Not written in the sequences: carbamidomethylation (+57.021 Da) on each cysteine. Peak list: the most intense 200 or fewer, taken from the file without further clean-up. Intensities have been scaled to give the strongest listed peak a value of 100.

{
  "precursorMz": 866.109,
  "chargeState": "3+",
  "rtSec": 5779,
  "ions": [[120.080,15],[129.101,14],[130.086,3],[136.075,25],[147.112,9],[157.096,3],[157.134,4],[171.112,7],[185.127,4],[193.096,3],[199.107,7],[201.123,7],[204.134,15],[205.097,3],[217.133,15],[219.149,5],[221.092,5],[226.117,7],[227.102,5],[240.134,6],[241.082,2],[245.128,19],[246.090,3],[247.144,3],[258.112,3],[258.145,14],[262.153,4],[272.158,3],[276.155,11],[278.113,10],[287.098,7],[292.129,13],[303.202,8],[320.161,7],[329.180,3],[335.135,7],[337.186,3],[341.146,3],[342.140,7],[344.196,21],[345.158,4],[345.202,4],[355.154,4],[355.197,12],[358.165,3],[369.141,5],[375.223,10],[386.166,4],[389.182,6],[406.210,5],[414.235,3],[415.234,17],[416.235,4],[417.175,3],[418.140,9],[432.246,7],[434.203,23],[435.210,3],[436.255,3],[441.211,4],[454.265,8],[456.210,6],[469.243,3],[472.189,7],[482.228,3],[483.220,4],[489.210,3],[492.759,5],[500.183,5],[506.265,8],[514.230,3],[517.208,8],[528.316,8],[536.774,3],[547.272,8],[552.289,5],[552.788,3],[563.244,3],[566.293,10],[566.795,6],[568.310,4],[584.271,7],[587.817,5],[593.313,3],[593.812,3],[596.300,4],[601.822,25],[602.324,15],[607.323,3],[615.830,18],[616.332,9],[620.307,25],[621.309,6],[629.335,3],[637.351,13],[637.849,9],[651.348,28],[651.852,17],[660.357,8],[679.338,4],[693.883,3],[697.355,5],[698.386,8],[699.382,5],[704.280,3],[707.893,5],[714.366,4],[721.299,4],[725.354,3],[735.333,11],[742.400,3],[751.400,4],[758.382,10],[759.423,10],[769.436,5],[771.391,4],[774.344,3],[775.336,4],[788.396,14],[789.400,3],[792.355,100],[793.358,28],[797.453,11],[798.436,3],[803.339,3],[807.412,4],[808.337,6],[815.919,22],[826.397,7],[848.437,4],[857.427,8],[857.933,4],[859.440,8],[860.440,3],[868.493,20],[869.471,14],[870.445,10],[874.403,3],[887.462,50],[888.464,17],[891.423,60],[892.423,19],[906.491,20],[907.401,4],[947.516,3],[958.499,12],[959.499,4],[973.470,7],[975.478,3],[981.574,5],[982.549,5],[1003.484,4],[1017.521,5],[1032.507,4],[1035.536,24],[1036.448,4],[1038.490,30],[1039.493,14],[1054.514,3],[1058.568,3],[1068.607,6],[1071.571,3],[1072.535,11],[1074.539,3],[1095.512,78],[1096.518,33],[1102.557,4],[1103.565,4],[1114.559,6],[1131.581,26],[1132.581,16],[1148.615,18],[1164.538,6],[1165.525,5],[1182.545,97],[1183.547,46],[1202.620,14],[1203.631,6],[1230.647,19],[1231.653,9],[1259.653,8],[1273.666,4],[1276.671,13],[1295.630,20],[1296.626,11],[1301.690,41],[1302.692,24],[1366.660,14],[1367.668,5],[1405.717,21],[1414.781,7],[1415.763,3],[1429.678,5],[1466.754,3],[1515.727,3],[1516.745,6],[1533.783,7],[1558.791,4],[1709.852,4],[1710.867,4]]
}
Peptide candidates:
1. VGYNPEKVPFVAISGFVGDNMVEK	high
Cleavages seen: 20 of 23
Taxon: Toxoplasma gondii
Observed mass: 2595.305 Da
Residues whose order the peaks leave open: V1-G2, P5-K7
Ions assigned:
- 147.11: y1
- 276.16: y2
- 375.22: y3
- 506.27: y4
- 620.31: y5
- 735.33: y6
- 792.36: y7
- 891.42: y8
- 1038.49: y9
- 1095.51: y10
- 1182.55: y11
- 1295.63: y12
- 1366.66: y13
- 1709.85: y16
- 157.10: b2
- 320.16: b3
- 434.20: b4
- 788.40: b7
- 887.46: b8
- 492.76: b9^2
- 1131.58: b10
- 566.29: b10^2
- 1230.65: b11
- 615.83: b11^2
- 1301.69: b12
- 651.35: b12^2
- 1414.78: b13
- 707.89: b13^2
- 751.40: b14^2
- 130.09: y1-NH3
- 258.15: y2-H2O
- 774.34: y7-H2O
- 874.40: y8-NH3
- 1164.54: y11-H2O
- 1165.53: y11-NH3
- 417.18: b4-NH3
- 514.23: b5-NH3
- 1114.56: b10-NH3
- 742.40: b14-H2O^2
- 129.10: a2
- 406.21: a4
- 157.13: int. AI-CO
- 171.11: int. VA
- 185.13: int. AI
- 193.10: int. GY-CO
- 199.11: int. PE-CO
- 201.12: int. IS
- 205.10: int. GF
- 217.13: int. PF-CO
- 219.15: int. FV-CO
- 221.09: int. GY
- 227.10: int. PE
- 245.13: int. PF
- 246.09: int. NM
- 247.14: int. FV
- 272.16: int. AIS
- 278.11: int. YN
- 287.10: int. GDN
- 292.13: int. SGF
- 329.18: int. AISG
- 335.14: int. GYN
- 337.19: int. PEK-H2O
- 341.15: int. NPE
- 344.20: int. VPF
- 345.16: int. NMV
- 355.20: int. PEK
- 386.17: int. VGDN
- 415.23: int. PFVA
- 418.14: int. GDNM
- 454.27: int. PEKV
- 469.24: int. NPEK
- 528.32: int. PFVAI
- 698.39: int. PEKVPF
- 120.08: immonium F
- 136.08: immonium Y
- 345.20: int. VPF iso1
- 416.24: int. PFVA iso1
- 435.21: b4 iso1
- 566.80: b10^2 iso1
- 616.33: b11^2 iso1
- 621.31: y5 iso1
- 651.85: b12^2 iso1
- 699.38: int. PEKVPF iso1
- 789.40: b7 iso1
- 793.36: y7 iso1
- 888.46: b8 iso1
- 892.42: y8 iso1
- 1039.49: y9 iso1
- 1096.52: y10 iso1
- 1132.58: b10 iso1
- 1183.55: y11 iso1
- 1231.65: b11 iso1
- 1296.63: y12 iso1
- 1302.69: b12 iso1
- 1367.67: y13 iso1
- 1710.87: y16 iso1

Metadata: Derived from Toxoplasma gondii ME49. Experimental condition: strain: ME49; extract: in-gel tryptic digest. Protease for the digest: trypsin. For these measurements the instrument was Orbitrap Eclipse.